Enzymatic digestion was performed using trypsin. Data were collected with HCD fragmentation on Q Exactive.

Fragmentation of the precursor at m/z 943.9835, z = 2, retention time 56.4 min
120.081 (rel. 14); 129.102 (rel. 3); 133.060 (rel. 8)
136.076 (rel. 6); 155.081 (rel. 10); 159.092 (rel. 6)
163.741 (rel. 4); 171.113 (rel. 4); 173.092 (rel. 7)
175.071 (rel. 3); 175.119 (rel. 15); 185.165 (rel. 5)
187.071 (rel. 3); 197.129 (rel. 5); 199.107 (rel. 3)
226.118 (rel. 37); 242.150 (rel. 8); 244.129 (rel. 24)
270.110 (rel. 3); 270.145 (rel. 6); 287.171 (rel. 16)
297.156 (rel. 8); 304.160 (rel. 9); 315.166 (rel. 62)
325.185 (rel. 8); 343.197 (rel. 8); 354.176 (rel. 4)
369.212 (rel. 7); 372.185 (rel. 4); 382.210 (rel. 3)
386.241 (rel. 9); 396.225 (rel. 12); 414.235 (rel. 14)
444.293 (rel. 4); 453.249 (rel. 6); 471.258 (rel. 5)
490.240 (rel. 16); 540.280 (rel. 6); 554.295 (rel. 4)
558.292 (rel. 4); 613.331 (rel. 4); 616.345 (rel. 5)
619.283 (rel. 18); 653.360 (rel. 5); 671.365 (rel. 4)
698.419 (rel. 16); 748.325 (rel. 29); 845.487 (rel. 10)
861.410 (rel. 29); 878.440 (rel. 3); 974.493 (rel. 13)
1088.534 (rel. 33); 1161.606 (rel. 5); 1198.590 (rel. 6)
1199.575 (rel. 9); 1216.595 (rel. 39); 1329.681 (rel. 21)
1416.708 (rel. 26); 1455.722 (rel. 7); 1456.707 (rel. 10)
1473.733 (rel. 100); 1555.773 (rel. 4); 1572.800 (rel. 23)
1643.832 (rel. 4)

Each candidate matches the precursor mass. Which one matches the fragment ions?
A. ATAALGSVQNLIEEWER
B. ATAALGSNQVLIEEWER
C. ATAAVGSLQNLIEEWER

C, peptide ATAAVGSLQNLIEEWER.

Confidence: secure, 99%
Ions assigned: 1473.733 = y12, 315.166 = b4, 1216.595 = y9, 226.118 = b3-H2O, 1088.534 = y8, 861.410 = y6, 748.325 = y5, 1416.708 = y11, 244.129 = b3, 1572.800 = y13, 1329.681 = y10, 619.283 = y4, 490.240 = y3, 287.171 = a4, 175.119 = y1, 414.235 = b5, 974.493 = y7, 396.225 = b5-H2O, 1456.707 = y12-NH3, 155.081 = b2-H2O, 304.160 = y2, 1199.575 = y9-NH3, 386.241 = a5, 297.156 = b4-H2O, 242.150 = LQ internal, 343.197 = TAAV internal, 1455.722 = y12-H2O, 173.092 = b2, 540.280 = b7-H2O, 1198.590 = y9-H2O, 453.249 = b6-H2O, 159.092 = imm(W), 653.360 = b8-H2O, 471.258 = b6, 1555.773 = y13-NH3, 1643.832 = y14, 671.365 = b8, 171.113 = AV internal, 558.292 = b7